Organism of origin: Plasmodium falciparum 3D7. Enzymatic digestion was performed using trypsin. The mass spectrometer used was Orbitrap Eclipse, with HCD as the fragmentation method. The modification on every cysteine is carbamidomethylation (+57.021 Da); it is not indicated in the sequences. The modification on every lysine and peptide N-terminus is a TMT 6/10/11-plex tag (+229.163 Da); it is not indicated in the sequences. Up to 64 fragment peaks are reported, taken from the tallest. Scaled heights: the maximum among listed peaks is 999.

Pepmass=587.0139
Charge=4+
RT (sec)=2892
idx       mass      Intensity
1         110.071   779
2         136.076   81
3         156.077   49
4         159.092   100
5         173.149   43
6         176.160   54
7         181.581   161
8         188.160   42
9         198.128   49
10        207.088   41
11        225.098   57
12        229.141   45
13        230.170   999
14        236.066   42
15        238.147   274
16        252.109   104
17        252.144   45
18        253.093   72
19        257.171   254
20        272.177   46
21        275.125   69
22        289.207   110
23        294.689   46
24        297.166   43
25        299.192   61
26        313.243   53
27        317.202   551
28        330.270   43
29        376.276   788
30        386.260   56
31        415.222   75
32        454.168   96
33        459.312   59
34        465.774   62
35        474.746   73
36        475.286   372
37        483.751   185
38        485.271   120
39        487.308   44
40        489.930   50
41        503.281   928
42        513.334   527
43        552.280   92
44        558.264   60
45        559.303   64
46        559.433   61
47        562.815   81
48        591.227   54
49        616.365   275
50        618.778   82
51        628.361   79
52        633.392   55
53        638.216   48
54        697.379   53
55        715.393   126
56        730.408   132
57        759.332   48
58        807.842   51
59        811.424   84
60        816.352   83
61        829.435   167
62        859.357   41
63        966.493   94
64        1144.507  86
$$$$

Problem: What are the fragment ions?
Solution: 376.276 is y1; 513.334 is y2; 257.171 is y2++; 628.361 is y3; 715.393 is y4; 829.435 is y5; 415.222 is y5++; 966.493 is y6; 483.751 is y6++; 552.280 is y7++; 317.202 is b1; 503.281 is b2; 616.365 is b3; 730.408 is b4; 697.379 is y4-H2O; 811.424 is y5-H2O; 474.746 is y6-H2O++; 759.332 is y11-H3PO4++; 816.352 is y12-H3PO4++; 485.271 is b2-H2O; 1144.507 is b8-H3PO4; 289.207 is a1; 475.286 is a2; 225.098 is internal DH-CO; 252.109 is internal HN; 253.093 is internal DH; 275.125 is internal HH; 454.168 is internal HNSD; 110.071 is Imm-H; 159.092 is Imm-W; 230.170 is cleaved tag

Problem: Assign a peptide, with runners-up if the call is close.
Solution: SWINS[Phospho]DDDHHNSDHK
How sure: 0.99

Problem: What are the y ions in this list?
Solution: y1, y2, y3, y4, y5, y6 and y7.

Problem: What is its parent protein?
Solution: Potassium channel K1 (K1, Q8I5E6), residues 1364 to 1378.

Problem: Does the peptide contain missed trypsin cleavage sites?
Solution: None present.

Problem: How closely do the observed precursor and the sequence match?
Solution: Theoretical m/z 587.0142; mass error -0.4 ppm.